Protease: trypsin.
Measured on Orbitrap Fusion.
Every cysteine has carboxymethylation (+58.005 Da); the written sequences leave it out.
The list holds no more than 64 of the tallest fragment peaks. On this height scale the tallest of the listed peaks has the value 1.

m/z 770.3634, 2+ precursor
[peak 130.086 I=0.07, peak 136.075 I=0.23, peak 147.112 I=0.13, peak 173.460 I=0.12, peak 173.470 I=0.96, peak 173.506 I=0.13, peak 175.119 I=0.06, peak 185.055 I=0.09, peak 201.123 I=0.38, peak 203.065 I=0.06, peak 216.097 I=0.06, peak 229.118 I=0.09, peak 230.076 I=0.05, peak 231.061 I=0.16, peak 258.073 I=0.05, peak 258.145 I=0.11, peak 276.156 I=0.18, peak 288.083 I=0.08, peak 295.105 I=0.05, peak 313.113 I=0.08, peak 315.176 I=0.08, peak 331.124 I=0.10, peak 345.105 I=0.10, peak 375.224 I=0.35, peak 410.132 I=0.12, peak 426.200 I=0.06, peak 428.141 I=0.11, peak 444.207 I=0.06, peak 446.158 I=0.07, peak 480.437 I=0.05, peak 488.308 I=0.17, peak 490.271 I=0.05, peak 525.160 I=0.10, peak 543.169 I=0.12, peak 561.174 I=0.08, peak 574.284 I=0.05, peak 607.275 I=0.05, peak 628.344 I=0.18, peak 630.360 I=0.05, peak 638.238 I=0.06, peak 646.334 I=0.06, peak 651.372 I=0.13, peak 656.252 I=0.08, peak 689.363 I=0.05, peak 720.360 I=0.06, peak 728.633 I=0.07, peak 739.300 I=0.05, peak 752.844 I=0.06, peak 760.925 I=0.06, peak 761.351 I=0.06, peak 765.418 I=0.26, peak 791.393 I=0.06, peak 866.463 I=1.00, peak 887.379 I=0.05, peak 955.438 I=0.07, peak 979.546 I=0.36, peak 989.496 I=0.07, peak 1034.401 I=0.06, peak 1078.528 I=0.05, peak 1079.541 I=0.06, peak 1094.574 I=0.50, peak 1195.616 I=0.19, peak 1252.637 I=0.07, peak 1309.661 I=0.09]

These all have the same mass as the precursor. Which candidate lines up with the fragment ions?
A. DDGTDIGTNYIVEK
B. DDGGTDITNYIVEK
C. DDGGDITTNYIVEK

Choice B (DDGGTDITNYIVEK). The number of matched b and y ions is 11 for A, 16 for B and 13 for C.

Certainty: confident, 99%
Assigned peaks:
- y1, 147.11
- y2, 276.16
- y3, 375.22
- y4, 488.31
- y5, 651.37
- y6, 765.42
- y7, 866.46
- y8, 979.55
- y9, 1094.57
- y10, 1195.62
- y11, 1252.64
- y12, 1309.66
- b2, 231.06
- b3, 288.08
- b4, 345.11
- b6, 561.17
- y1-NH3, 130.09
- y2-H2O, 258.15
- y12-H2O^2, 646.33
- b5-H2O, 428.14
- b6-H2O, 543.17
- b7-H2O, 656.25
- b10-H2O, 1034.40
- a2, 203.07
- precursor-H2O^2, 761.35
- DI-CO internal, 201.12
- TN internal, 216.10
- DI internal, 229.12
- DGG internal, 230.08
- DGGT internal, 331.12
- DITN internal, 444.21
- immonium Y, 136.08